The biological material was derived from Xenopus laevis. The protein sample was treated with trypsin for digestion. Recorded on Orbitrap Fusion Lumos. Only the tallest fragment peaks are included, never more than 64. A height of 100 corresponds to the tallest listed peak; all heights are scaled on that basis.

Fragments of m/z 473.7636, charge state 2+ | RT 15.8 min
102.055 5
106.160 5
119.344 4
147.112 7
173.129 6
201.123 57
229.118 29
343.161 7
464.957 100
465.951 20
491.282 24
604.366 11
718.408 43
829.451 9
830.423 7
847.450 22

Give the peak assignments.
147.11 → y1 +K
491.28 → y5
604.37 → y6 +L
718.41 → y7 +N
847.45 → y8 +E
229.12 → b2 +VE
343.16 → b3 +N
830.42 → y8-17
201.12 → a2
102.06 → imm. E

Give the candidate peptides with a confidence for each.
1) VENLGSSLK	high

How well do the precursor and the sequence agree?
Theoretical m/z = 473.7638, thus error = -0.5 ppm.

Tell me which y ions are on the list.
y1, y5, y6, y7 and y8.

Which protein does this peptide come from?
Nuclear mitotic apparatus protein 1 S homeolog isoform X1 (numa1.S, A0A1L8HBI9), residues 566 to 574.

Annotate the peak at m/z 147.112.
Peak at m/z 147.112, assigned y1: the last residue (K), charge 1+.